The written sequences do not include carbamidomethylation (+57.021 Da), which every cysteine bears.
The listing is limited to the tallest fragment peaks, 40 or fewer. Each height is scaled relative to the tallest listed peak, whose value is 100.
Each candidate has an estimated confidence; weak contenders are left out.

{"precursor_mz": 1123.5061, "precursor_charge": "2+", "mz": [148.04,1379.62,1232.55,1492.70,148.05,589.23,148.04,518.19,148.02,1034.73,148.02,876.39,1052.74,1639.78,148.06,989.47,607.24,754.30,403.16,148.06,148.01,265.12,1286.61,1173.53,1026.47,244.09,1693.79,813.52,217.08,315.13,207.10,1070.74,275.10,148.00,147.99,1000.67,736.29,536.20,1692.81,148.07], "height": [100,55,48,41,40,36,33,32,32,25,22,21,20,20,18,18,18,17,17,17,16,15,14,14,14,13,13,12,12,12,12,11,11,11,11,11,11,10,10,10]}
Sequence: EYQDAFLFNELK[Label:13C(6)15N(2)]GETMDTS (99%)
Molecular formula: C92[13C]6H144N20[15N]2O36S; Theoretical neutral mass: 2244.9976 Da; Mass error: +0.0 ppm; Explained intensity: 51%; Bonds covered: 9 of 18; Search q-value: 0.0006; Protein: RuvB-like 2 (RUVBL2, Q9Y230); Position in protein: 445-463; Taxon: Homo sapiens; Residues whose order the peaks leave open: E1-D4, N9-E10, K12-E14, T15-D17, T18-S19
Assigned peaks: 207.10 (y2+), 876.39 (y8+), 989.47 (y9+), 1232.55 (y11+), 1379.62 (y12+), 1492.70 (y13+), 1639.78 (y14+), 536.20 (b4+), 607.24 (b5+), 754.30 (b6+), 1692.81 (b14+), 1693.79 (y15-NH3+), 275.10 (b2-H2O+), 403.16 (b3-H2O+), 518.19 (b4-H2O+), 589.23 (b5-H2O+), 736.29 (b6-H2O+), 265.12 (a2+), 217.08 (internal DT), 244.09 (internal QD), 315.13 (internal QDA)

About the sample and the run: This one is from Homo sapiens. Sample details: strain: Jurkat T cells with heavy-labelled Raji B cells; material: PD-1-OST affinity-purified complexes from cell lysate; extract: Strep-Tactin affinity purification. Digest: trypsin. The data come from Orbitrap Fusion Lumos. Fragment m/z values are singly charged equivalents where a charge could be assigned, and as recorded otherwise.